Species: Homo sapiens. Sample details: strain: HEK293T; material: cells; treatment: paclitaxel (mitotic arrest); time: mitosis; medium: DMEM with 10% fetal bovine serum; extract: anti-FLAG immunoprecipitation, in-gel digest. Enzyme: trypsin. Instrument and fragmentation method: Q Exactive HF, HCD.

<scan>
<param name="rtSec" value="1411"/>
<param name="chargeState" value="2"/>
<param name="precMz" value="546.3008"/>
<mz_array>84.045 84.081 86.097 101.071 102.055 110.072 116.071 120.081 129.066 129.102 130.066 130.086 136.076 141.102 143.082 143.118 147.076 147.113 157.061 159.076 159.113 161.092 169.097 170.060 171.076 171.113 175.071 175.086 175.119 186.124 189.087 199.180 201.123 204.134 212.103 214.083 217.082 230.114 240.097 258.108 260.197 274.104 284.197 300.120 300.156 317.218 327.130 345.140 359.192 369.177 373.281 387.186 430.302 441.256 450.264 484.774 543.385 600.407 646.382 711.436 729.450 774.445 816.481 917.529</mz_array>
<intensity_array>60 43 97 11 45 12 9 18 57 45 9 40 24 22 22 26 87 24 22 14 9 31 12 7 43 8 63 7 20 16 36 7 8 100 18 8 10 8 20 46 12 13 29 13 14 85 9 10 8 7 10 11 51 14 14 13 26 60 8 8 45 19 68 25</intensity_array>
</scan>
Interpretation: SSTSEGLLLK[Carbamidomethyl] [0.20]; else SSTSE[Carbamidomethyl]GLLLK [0.20]
Localization is not certain.
Neutral mass: 1090.587 Da
Fragment annotation (top candidate): 84.045 -> immonium E-18, 86.097 -> immonium L/I, 102.055 -> immonium E, 143.118 -> internal GL-28, 147.076 -> a2, 157.061 -> b2-18, 161.092 -> internal ST-28, 171.076 -> internal ST-18, 171.113 -> internal GL, 175.071 -> b2, 186.124 -> y1-18, 189.087 -> internal ST, 204.134 -> y1, 217.082 -> internal SE, 258.108 -> b3-18, 274.104 -> internal SEG, 284.197 -> internal GLL, 300.156 -> internal EGL, 317.218 -> y2, 345.140 -> b4-18, 387.186 -> internal SEGL, 430.302 -> y3, 450.264 -> y8-18^2+, 543.385 -> y4, 600.407 -> y5, 711.436 -> y6-18, 729.450 -> y6, 816.481 -> y7, 917.529 -> y8